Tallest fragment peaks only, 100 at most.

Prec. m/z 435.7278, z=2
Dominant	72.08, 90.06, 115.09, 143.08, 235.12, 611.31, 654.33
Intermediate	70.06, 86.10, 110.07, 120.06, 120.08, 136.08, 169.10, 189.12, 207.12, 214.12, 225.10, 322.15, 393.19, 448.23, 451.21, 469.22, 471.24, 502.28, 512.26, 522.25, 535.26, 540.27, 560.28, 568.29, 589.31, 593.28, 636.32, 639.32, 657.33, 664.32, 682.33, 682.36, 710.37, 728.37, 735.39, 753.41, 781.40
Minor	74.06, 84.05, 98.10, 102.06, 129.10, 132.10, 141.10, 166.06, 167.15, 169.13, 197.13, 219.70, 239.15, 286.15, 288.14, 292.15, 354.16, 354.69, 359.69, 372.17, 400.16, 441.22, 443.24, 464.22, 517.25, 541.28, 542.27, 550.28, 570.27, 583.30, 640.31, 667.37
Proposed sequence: AAAPHSFVA (confidence 0.99)
Modifications: none; Elemental formula: C40H59N11O11; Calculated mass: 869.4396 Da; Precursor error: +1.7 ppm; Intensity explained: 74%
Peak labels: 70.06 is Imm-P | 72.08 is Imm-V | 90.06 is y1 | 110.07 is Imm-H | 115.09 is a2 | 120.08 is Imm-F | 141.10 is internal AP-28 | 143.08 is b2 | 169.10 is internal AP | 189.12 is y2 | 207.12 is internal PH-28 | 214.12 is b3 | 225.10 is internal HS | 235.12 is internal PH | 322.15 is internal PHS | 354.16 is internal HSF-18 | 372.17 is internal HSF | 393.19 is internal APHS | 448.23 is b5 | 469.22 is internal PHSF | 471.24 is internal HSFV | 517.25 is b6-18 | 535.26 is b6 | 542.27 is y5-18 | 560.28 is y5 | 568.29 is internal PHSFV | 639.32 is y6-18 | 654.33 is a7 | 657.33 is y6 | 664.32 is b7-18 | 682.33 is b7 | 710.37 is y7-18 | 728.37 is y7 | 781.40 is b8

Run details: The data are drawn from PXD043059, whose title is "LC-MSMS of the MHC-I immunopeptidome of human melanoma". The sample derives from Homo sapiens. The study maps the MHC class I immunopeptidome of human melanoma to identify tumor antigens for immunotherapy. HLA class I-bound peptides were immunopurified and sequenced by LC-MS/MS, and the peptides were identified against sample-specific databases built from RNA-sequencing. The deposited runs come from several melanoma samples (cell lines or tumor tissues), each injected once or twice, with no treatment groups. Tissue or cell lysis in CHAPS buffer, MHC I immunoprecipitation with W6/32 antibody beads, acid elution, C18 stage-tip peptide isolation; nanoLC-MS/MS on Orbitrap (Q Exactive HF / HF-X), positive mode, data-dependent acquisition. Recorded for this sample: extract: MHC class I immunoprecipitated peptides. The samples were not digested with a protease.